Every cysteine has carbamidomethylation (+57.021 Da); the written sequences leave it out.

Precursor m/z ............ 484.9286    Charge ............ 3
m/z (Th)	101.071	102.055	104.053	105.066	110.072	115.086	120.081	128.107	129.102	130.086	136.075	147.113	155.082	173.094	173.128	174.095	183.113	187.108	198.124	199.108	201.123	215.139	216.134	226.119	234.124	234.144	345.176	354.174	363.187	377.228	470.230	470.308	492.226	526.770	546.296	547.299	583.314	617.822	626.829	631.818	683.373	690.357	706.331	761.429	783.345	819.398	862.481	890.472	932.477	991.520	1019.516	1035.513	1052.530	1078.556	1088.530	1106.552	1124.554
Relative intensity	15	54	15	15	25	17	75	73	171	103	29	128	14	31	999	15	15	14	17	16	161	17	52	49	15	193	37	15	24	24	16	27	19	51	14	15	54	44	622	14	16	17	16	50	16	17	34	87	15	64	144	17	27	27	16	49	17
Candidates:
1) SISLLRYQEESK	high
PTMs: none
Elemental formula: C63H105N17O22
Calculated mass: 1451.7620 Da
Cleavages seen: 10 of 11
Source protein: Cleavage and polyadenylation specificity factor subunit 1 (CPSF1, Q10570)
Protein's organism: Homo sapiens
Neutral mass: 1451.764 Da
Peak annotations: 101.07 is Imm-Q; 102.06 is Imm-E; 129.10 is y1-H2O; 130.09 is y1-NH3; 136.08 is Imm-Y; 147.11 is y1; 173.09 is y3-H2O^2+; 173.13 is a2; 183.11 is b2-H2O; 201.12 is b2; 216.13 is y2-H2O; 234.14 is y2; 345.18 is y3-H2O; 363.19 is y3; 470.23 is y7^2+; 470.31 is int. SLLR; 492.23 is y4; 526.77 is y8^2+; 583.31 is y9^2+; 617.82 is y10-H2O^2+; 626.83 is y10^2+; 683.37 is y11^2+; 783.35 is y6; 1035.51 is y8-NH3; 1052.53 is y8

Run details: The sample was prepared from Homo sapiens. Sample details: method: Q Exactive, LC-MS/MS. Cleaved with trypsin. Precursors were fragmented using HCD.